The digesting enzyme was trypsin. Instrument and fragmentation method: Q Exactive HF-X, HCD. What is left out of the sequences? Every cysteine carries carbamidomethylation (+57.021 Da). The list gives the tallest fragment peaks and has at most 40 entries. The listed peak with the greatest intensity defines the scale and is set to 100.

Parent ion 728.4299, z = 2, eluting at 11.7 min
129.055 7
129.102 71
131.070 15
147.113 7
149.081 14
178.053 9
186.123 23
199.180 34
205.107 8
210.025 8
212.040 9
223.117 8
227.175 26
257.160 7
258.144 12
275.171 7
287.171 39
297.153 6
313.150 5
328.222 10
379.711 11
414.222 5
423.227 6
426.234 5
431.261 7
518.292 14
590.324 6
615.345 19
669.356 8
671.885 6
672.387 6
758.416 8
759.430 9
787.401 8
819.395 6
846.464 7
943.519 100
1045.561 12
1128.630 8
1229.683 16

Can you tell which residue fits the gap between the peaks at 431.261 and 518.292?
A gap of 87.031 fits serine (S), residue mass 87.032.

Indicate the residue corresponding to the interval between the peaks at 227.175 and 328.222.
Taking the difference yields 101.047, in agreement with threonine (T), residue mass 101.048.

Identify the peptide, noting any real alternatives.
IITGKPSGAISGVQK, probability 0.99

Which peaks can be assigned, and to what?
129.102 y1-H2O, 147.113 y1, 186.123 int GK, 199.180 a2, 227.175 b2, 257.160 y2-H2O, 258.144 y2-NH3, 275.171 y2, 287.171 int TGK, 313.150 int PSGA, 328.222 b3, 426.234 int PSGAI, 431.261 y4, 518.292 y5, 615.345 y13^2, 671.885 y14^2, 672.387 y14^2 isotope, 759.430 y8, 846.464 y9, 943.519 y10, 1128.630 y12, 1229.683 y13

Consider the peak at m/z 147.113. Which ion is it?
Peak at m/z 147.113, assigned y1: the last residue (K), charge 1+.

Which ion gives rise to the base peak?
The peak at m/z 943.519 is the ion y10, which here means the last 10 residues (PSGAISGVQK), charge 1+.